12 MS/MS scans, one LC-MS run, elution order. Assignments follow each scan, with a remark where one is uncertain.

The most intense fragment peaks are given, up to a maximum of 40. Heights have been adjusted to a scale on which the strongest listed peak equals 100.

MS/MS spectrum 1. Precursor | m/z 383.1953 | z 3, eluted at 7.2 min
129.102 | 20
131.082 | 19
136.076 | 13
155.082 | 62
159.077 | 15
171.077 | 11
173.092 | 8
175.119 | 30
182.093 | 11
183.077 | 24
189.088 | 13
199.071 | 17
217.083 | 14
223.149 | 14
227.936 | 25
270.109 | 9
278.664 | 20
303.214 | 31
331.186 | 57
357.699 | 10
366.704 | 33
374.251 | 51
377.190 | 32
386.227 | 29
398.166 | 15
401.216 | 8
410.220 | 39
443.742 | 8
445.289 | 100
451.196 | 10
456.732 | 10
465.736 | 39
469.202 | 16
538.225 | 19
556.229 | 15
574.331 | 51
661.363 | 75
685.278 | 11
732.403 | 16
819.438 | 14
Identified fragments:
mz,ion
131.08,internal-SA-CO
159.08,internal-SA
175.12,y1+
182.09,b2-H2O+
183.08,b2-NH3+
189.09,internal-ES-CO
199.07,internal-ES-H2O
217.08,internal-ES
223.15,y4++
278.66,y5-H2O++
303.21,y2+
331.19,y6++
357.70,y7-H2O++
366.70,y7++
374.25,y3+
377.19,prec-H2O+++
398.17,b4-H2O+
401.22,y8-H2O++
410.22,y8++
445.29,y4+
465.74,y9-H2O++
469.20,b5-H2O+
574.33,y5+
661.36,y6+
685.28,b7-H2O+
732.40,y7+
819.44,y8+
Hits: {"QAESASEAAKR": "firm, 99%"}
Mass error: +1.0 ppm | Stretches of unproven order: Q1-E3

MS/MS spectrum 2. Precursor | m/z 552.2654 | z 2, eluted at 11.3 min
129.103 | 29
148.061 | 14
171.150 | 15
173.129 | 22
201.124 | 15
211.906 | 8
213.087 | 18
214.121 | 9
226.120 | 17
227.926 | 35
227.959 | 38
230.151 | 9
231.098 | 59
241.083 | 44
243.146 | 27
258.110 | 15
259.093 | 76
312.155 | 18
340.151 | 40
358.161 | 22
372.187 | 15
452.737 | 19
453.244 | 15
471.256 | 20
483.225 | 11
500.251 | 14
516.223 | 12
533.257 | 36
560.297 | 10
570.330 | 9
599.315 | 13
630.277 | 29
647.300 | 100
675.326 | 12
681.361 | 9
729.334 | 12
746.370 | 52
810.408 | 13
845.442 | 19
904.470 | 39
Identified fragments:
mz,ion
148.06,y1+
214.12,internal-VN
231.10,a2+
241.08,b2-H2O+
243.15,internal-NK
258.11,y2-H2O+
259.09,b2+
340.15,b3-H2O+
358.16,b3+
372.19,internal-NKE
471.26,internal-VNKE
500.25,internal-NKEQ
533.26,y4+
630.28,y5-NH3+
647.30,y5+
681.36,b6-H2O+
746.37,y6+
810.41,b7-H2O+
845.44,y7+
Hits: {"EEVVNKEQE": "firm, 99%"}
Mass error: +1.8 ppm | Stretches of unproven order: K6-Q8

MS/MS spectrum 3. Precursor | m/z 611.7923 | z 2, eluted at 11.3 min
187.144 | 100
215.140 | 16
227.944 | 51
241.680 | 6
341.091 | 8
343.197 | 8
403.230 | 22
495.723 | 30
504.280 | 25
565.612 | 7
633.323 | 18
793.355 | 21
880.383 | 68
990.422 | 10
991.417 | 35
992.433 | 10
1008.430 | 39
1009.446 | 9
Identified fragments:
mz,ion
187.14,a2+
215.14,b2+
343.20,b3+
403.23,y4+
495.72,y9-H2O++
504.28,y5+
633.32,y6+
793.36,y7+
880.38,y8+
990.42,y9-H2O+
991.42,y9-NH3+
Hits: {"TLQSC(cam)ETGQAK": "firm, 99%"}
Mass error: +3.3 ppm | Stretches of unproven order: T1-L2, G8-K11

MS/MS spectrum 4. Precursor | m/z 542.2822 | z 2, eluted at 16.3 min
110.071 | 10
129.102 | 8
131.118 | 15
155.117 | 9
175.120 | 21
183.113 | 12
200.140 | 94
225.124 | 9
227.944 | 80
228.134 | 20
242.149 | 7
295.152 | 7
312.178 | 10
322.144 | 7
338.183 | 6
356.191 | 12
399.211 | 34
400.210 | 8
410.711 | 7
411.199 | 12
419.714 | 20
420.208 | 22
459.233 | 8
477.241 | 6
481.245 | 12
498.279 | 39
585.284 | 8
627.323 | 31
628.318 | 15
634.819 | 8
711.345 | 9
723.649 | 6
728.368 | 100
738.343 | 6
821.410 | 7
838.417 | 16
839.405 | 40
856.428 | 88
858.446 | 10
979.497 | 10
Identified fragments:
mz,ion
110.07,Imm-H
175.12,y1+
200.14,a2+
228.13,b2+
242.15,internal-LQ
295.15,y2-NH3+
312.18,y2+
338.18,b3-H2O+
356.19,b3+
399.21,y3+
419.71,y7-H2O++
420.21,y7-NH3++
498.28,y4+
627.32,y5+
711.35,y6-NH3+
728.37,y6+
838.42,y7-H2O+
839.41,y7-NH3+
856.43,y7+
Hits: {"NLQTEVSHR": "firm, 99%"}
Mass error: +2.7 ppm | Stretches of unproven order: N1-L2

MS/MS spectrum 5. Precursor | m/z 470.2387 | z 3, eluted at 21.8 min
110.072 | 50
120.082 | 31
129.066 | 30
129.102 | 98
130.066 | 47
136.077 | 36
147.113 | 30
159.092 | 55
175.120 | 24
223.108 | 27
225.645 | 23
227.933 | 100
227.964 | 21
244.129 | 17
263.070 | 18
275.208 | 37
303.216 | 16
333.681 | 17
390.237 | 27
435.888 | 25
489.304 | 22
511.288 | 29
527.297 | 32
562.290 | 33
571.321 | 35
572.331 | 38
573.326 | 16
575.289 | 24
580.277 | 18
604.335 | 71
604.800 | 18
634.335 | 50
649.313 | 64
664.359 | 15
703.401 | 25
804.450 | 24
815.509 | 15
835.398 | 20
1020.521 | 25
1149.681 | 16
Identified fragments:
mz,ion
129.07,b2+
129.10,y1-H2O+
147.11,y1+
275.21,y2+
390.24,y3+
489.30,y4+
604.34,y5+
703.40,y6+
804.45,y7+
1020.52,y9+
Hits: {"GAIM(ox)DTTVDVDKK": "firm, 99%"}
Mass error: +1.9 ppm | Stretches of unproven order: G1-A2, I3-M4, D5-T6

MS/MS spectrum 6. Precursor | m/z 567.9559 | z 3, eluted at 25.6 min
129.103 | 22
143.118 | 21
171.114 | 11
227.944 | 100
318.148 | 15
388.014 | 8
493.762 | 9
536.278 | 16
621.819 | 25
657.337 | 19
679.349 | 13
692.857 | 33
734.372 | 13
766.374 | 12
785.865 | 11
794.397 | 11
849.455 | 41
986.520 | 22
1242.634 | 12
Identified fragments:
mz,ion
143.12,a2+
171.11,b2+
318.15,b3+
493.76,y9++
621.82,y12++
657.34,y13++
679.35,y6+
692.86,y14++
734.37,y15-CH4SO++
766.37,y15++
849.46,y8+
986.52,y9+
1242.63,y12+
Hits: {"AVM(ox)AAGAQHGLVNAGYR": "good, 90%"}
Mass error: +2.5 ppm | Stretches of unproven order: A1-V2, G6-Q8, G10-L11, V12-R17

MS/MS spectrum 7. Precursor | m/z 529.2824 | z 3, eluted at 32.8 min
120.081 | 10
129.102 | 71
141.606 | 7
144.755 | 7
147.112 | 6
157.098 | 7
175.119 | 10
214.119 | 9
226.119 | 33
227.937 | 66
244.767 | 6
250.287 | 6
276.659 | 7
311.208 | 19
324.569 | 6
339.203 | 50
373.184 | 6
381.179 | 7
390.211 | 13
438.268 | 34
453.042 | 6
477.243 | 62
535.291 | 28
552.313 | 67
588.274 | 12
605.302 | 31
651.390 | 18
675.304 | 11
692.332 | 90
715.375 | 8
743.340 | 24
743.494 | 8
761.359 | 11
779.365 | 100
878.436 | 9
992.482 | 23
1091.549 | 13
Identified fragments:
mz,ion
129.10,a2+
157.10,b2+
175.12,y1+
214.12,internal-VN
226.12,internal-PGA
339.20,internal-PGAI
373.18,y3-NH3+
381.18,y7-H2O++
390.21,y3+
477.24,y4+
552.31,internal-PGAIVN
588.27,y5-NH3+
605.30,y5+
675.30,y6-NH3+
692.33,y6+
715.38,y14++
761.36,y7-H2O+
779.37,y7+
878.44,y8+
992.48,y9+
1091.55,y10+
Hits: {"GVPGAIVNVSSQSSQR": "firm, 99%"}
Mass error: +2.1 ppm | Stretches of unproven order: G1-V2, P3-I6, S14-Q15

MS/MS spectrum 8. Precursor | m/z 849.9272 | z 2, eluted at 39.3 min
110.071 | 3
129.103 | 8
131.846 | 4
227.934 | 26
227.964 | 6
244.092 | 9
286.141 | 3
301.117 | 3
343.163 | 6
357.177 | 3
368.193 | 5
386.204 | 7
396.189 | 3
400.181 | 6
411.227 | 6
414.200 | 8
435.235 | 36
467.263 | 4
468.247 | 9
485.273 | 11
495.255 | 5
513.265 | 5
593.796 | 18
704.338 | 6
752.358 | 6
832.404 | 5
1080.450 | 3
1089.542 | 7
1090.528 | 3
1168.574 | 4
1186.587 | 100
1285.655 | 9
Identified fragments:
mz,ion
244.09,internal-GGE
286.14,internal-GEV
343.16,internal-GGEV
357.18,internal-LGGE
386.20,a5+
396.19,b5-H2O+
414.20,b5+
435.24,y3+
485.27,a6+
495.26,b6-H2O+
513.27,b6+
593.80,y11++
704.34,y6+
1089.54,y10+
1168.57,y11-H2O+
1186.59,y11+
1285.66,y12+
Hits: {"GLGGEVPGSLQGPDPYR": "good, 90%"}
Mass error: +1.5 ppm | Stretches of unproven order: G1-E5, G8-Q11, G12-D14, P15-R17

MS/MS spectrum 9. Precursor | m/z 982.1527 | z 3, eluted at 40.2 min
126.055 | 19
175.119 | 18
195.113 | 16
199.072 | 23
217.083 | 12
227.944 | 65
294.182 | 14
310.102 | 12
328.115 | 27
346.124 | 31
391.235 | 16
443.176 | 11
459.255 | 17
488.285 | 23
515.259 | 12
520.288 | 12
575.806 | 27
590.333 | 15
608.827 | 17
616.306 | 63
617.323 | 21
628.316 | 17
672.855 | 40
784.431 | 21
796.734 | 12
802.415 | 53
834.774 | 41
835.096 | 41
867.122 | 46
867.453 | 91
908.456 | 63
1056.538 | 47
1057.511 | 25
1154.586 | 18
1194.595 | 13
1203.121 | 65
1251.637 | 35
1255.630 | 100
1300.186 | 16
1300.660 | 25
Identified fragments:
mz,ion
175.12,y1+
195.11,internal-PP
199.07,b2-H2O+
217.08,b2+
294.18,internal-PPV
328.12,b3-H2O+
346.12,b3+
391.24,internal-PPPV
443.18,b4+
488.29,internal-PPPPV
515.26,y4+
590.33,internal-PPVPAQ
616.31,y5+
628.32,y12++
867.12,y25+++
867.45,y25+++ 13C
908.46,y17++
1056.54,y20++
1154.59,y22++
1194.60,y23-NH3++
1203.12,y23++
1251.64,y24++
1255.63,y12+
1300.19,y25++
Hits: {"(ac)-SSEPPPPVPAQPPTHQPSGGLLDTPQDR": "good, 90%"}
Mass error: +0.0 ppm | Stretches of unproven order: S1-S2, P7-V8, P9-Q11, P12-Q16, P17-D23, P25-D27

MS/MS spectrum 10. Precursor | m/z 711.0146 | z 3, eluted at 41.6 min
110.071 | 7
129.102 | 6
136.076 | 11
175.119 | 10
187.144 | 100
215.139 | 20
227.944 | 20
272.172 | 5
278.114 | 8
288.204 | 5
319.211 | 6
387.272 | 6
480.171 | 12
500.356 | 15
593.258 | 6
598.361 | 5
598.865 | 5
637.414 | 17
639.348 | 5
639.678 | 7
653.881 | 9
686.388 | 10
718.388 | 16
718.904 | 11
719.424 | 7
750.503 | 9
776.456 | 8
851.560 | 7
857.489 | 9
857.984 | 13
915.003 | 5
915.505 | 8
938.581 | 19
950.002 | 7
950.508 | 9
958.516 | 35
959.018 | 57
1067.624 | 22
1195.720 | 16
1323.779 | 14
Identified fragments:
mz,ion
136.08,Imm-Y
175.12,y1+
272.17,y2+
686.39,y12-CH4SO++
718.39,y12++
Hits: {"TSAC(cam)FEPSLDYM(ox)VTKIPR": "tentative, 60%"}

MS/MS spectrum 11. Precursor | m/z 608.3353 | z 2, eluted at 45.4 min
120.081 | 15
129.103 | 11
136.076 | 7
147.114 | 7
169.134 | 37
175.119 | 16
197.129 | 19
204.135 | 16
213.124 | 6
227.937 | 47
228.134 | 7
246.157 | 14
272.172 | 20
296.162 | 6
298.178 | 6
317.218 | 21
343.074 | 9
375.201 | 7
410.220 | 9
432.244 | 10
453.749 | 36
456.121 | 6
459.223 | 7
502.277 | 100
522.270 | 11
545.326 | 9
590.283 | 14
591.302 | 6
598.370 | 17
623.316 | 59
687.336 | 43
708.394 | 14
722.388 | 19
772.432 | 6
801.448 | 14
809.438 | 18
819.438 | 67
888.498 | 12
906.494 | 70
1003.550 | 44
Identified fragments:
mz,ion
129.10,y1-H2O+
136.08,Imm-Y
147.11,y1+
169.13,internal-VP-CO
197.13,internal-VP
204.14,y2+
213.12,b2+
296.16,internal-PPT
317.22,y3+
432.24,y4+
453.75,y8++
459.22,internal-PPTY
502.28,y9++
545.33,y5+
590.28,internal-PTYID
687.34,internal-PPTYID
708.39,y6+
809.44,y7+
888.50,y8-H2O+
906.49,y8+
1003.55,y9+
Hits: {"(ac)-AVPPTYIDLGK": "firm, 99%"}
Mass error: +1.1 ppm | Stretches of unproven order: A1-V2

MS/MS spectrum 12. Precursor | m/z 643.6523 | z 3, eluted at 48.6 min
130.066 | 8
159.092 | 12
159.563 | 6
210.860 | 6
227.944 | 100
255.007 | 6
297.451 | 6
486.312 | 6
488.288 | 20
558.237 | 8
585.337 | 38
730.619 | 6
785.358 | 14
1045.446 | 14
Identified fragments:
mz,ion
159.09,Imm-W
488.29,y4+
558.24,b5+
585.34,y5+
785.36,b7+
1045.45,b9+
Hits: {"AHFSDVQMEWLPPPFK": "good, 90%"}
Mass error: +3.1 ppm | Stretches of unproven order: A1-D5, V6-Q7, M8-E9, W10-L11, P13-K16

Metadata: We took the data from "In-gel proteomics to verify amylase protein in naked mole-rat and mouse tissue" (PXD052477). The study's record names Mus musculus and Heterocephalus glaber. Sample conditions: extract: in-gel tryptic digest. Proteolytic enzyme: trypsin. MS instrument: Orbitrap Exploris 480 | fragmentation: HCD.